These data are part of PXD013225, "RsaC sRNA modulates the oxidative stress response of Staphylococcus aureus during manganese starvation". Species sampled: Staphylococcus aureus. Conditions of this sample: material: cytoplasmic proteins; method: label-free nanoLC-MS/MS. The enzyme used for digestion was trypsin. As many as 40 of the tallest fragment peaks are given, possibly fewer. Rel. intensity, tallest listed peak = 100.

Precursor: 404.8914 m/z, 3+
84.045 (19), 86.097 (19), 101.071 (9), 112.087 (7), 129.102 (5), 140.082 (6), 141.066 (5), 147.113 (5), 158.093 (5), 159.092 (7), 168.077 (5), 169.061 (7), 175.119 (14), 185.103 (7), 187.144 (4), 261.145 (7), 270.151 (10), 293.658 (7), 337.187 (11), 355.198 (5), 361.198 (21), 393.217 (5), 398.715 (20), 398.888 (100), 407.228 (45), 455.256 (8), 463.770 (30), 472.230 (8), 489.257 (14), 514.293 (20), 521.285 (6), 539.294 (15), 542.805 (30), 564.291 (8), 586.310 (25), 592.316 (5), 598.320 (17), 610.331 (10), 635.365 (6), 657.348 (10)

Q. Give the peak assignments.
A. y1 +R = 175.12, y2 +W = 361.20, y3 +Q = 489.26, y4 +P = 586.31, y4²⁺ = 293.66, y5 +A = 657.35, y6²⁺ +R = 407.23, y7²⁺ +I = 463.77, y8²⁺ +T = 514.29, y9²⁺ +G = 542.81, y3-NH3 = 472.23, y6-NH3²⁺ = 398.72, y7-NH3²⁺ = 455.26, b2-H2O = 168.08, b2-NH3 = 169.06, b5-NH3 = 539.29, b5-NH3²⁺ = 270.15, b6-NH3 = 610.33, a1 = 101.07, a2 = 158.09, prec-H2O³⁺ = 398.89, imm(Q-NH3) = 84.05, imm(L/I) = 86.10, imm(R-NH3) = 112.09, imm(W) = 159.09

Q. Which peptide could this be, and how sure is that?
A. QGTIRAPQWR
Confidence: 0.99

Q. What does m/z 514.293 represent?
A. m/z: 514.293 | Ion: y8²⁺ | Description: the last 8 residues (TIRAPQWR), charge 2+